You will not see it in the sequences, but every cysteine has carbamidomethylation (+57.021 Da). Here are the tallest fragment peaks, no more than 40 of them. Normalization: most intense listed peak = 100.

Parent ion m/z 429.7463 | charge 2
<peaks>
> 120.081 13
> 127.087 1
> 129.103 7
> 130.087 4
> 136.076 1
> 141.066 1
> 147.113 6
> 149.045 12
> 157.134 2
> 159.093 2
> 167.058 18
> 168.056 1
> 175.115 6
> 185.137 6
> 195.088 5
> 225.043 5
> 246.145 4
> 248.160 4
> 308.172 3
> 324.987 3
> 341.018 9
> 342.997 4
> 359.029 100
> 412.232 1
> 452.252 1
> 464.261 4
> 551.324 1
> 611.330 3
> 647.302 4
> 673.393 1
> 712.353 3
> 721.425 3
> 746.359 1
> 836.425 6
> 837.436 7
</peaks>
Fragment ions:
- 120.081: imm(F)
- 129.103: y1-H2O+
- 130.087: y1-NH3+
- 147.113: y1+
- 195.088: b2+
- 248.160: y2+
- 308.172: b3+
- 452.252: y4+
- 464.261: b5+
- 551.324: y5+
- 611.330: b6+
- 721.425: y7+
Assignment: HGIVGFTK (0.99)
PTMs: none
Elemental formula: C40H63N11O10
Calculated monoisotopic mass: 857.4759 Da
Mass error: +2.5 ppm
Bonds covered: 7 of 7
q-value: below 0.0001
Protein match: Hypothetical D-beta-hydroxybutyrate dehydrogenase (BruAb1_1762, Q57BA4)
Species: Brucella abortus
Precursor neutral mass: 857.478 Da
Order not shown by the fragments: none

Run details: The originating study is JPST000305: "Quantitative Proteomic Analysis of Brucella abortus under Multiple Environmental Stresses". Species: Brucella abortus. Sample details: strain: 104-M; material: cells. Enzymatic digestion was performed using trypsin. The instrument used was Q Exactive.